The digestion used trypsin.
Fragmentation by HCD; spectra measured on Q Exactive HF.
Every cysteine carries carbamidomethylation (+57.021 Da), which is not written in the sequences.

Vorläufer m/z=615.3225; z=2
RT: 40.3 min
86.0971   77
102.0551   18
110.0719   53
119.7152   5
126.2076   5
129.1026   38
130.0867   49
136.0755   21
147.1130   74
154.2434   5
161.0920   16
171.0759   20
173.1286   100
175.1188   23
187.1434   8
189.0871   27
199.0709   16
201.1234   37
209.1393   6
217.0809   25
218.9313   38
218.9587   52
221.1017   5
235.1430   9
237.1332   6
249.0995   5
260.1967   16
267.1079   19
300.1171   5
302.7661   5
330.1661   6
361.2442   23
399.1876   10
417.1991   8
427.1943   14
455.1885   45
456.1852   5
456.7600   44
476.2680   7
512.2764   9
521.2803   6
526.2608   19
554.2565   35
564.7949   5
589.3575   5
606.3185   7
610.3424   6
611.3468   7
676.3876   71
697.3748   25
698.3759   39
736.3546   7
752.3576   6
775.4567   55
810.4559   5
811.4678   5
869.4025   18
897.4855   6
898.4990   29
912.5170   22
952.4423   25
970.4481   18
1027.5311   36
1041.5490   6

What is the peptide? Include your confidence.
TSEHVSLDTIK
Reliability: high

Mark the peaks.
147.1130 (y1) | 260.1967 (y2) | 361.2442 (y3) | 476.2680 (y4) | 589.3575 (y5) | 676.3876 (y6) | 775.4567 (y7) | 912.5170 (y8) | 456.7600 (y8²⁺) | 1041.5490 (y9) | 521.2803 (y9²⁺) | 564.7949 (y10²⁺) | 189.0871 (b2) | 455.1885 (b4) | 554.2565 (b5) | 869.4025 (b8) | 970.4481 (b9) | 129.1026 (y1-H2O) | 130.0867 (y1-NH3) | 512.2764 (y9-H2O²⁺) | 171.0759 (b2-H2O) | 300.1171 (b3-H2O) | 952.4423 (b9-H2O) | 161.0920 (a2) | 427.1943 (a4) | 526.2608 (a5) | 606.3185 (precursor-H2O²⁺) | 173.1286 (int SL-CO) | 199.0709 (int SE-H2O) | 201.1234 (int SL) | 209.1393 (int HV-CO) | 217.0809 (int SE) | 237.1332 (int HV) | 249.0995 (int EH-H2O) | 267.1079 (int EH) | 330.1661 (int LDT) | 417.1991 (int SLDT) | 86.0971 (L/I immonium) | 102.0551 (E immonium) | 110.0719 (H immonium)

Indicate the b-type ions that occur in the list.
b2, b4, b5, b8 and b9.

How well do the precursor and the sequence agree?
Calculated m/z 615.3222 implies an error of +0.4 ppm.